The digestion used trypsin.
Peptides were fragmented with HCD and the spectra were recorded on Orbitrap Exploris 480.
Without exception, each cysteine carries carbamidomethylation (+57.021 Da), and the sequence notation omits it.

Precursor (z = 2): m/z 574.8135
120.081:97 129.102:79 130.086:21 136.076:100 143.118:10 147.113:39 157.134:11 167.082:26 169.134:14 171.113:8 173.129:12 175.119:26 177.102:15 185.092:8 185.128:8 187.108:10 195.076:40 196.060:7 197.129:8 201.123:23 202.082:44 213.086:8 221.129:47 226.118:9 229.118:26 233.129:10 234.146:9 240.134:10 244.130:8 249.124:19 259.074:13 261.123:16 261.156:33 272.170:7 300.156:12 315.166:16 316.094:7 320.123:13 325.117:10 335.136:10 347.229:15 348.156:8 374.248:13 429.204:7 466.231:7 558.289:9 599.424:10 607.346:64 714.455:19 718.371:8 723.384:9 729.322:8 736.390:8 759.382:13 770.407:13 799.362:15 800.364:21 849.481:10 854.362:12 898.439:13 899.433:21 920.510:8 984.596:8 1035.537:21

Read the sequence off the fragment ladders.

Precursor record: m/z 574.8135 | charge 2+ | neutral mass 1147.612 Da.

Starting from water plus a proton (19.018), the y series reads from the C-terminus:
y1 147.113: +128.095 = K
y2 234.146: +87.033 = S
y3 347.229: +113.083 = L/I
y5 607.346: +260.117 = a gap that could be L/I + M(+15.99), or P + Y
y6 736.390: +129.044 = E
y8 920.510: +184.120 = a gap that could be A + L/I
y9 1035.537: +115.027 = D
What remains between the final y ion and the whole peptide (MH+)? 113.08 = L/I

b series read N-terminus first; origin at a proton (1.007):
b2 229.118: +228.111 = a gap that could be D + L/I, or E + V, or M + P
b3 300.156: +71.038 = A

Given the precursor mass, the b ion at 300.156 and the y ion at 736.390 break bonds that are 113.08 apart: L/I

Partial sequence: LDALE{260.117}LSK. I and L are not distinguished.

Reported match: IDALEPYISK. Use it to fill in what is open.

PY accounts for the 260.117 gap (calc. 260.116).
Calculated mass 1147.612 Da; observed 1147.612 Da.

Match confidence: 0.99
Interpreted peaks:
* 129.102 = y1-H2O
* 130.086 = y1-NH3
* 136.076 = imm. Y
* 147.113 = y1
* 201.123 = a2
* 229.118 = b2
* 234.146 = y2
* 300.156 = b3
* 347.229 = y3
* 607.346 = y5
* 736.390 = y6
* 920.510 = y8
* 1035.537 = y9